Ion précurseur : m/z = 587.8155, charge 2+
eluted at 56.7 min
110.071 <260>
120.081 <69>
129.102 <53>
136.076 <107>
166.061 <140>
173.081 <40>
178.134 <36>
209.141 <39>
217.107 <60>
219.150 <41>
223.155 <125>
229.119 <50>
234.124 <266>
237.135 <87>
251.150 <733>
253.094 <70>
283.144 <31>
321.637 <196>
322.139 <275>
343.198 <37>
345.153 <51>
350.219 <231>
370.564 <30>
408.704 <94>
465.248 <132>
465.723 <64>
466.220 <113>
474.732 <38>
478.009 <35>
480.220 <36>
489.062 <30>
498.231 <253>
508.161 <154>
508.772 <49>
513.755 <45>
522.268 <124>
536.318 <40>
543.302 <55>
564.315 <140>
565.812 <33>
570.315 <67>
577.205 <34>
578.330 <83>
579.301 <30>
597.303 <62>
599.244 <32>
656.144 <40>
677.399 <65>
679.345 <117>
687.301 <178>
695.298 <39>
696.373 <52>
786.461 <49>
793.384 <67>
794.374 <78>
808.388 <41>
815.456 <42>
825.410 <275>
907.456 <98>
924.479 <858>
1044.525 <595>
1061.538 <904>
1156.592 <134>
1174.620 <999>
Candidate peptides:
- IHVEVVHDNL (0.99)
Formula: C52H83N15O16; Calculated monoisotopic mass: 1173.6142 Da; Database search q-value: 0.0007; Protein's organism: Homo sapiens; Order not shown by the fragments: H7-D8
Assigned peaks: 110.07 -> immonium H, 209.14 -> int HV-CO, 223.16 -> a2+, 229.12 -> y2-NH3+, 237.14 -> int HV, 251.15 -> b2+, 253.09 -> int HD, 350.22 -> b3+, 465.25 -> b8++, 480.22 -> y4-H2O+, 498.23 -> y4+, 513.76 -> b9-NH3++, 522.27 -> b9++, 578.33 -> b5+, 579.30 -> prec-NH3++, 597.30 -> y5+, 677.40 -> b6+, 679.35 -> y6-NH3+, 696.37 -> y6+, 808.39 -> y7-NH3+, 825.41 -> y7+, 907.46 -> y8-NH3+, 924.48 -> y8+, 1061.54 -> y9+, 1174.62 -> prec+

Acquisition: The biological material was derived from Homo sapiens. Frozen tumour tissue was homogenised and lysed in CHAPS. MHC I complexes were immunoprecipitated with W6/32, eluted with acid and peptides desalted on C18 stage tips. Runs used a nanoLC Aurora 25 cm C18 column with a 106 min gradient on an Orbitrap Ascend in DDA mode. Recorded for this sample: material: primary tumor tissue (colon); clinical group: colorectal adenocarcinoma; extract: HLA class I peptides (W6/32 immunoprecipitation). There was no protease digestion in this experiment. Acquisition instrument: Orbitrap Ascend.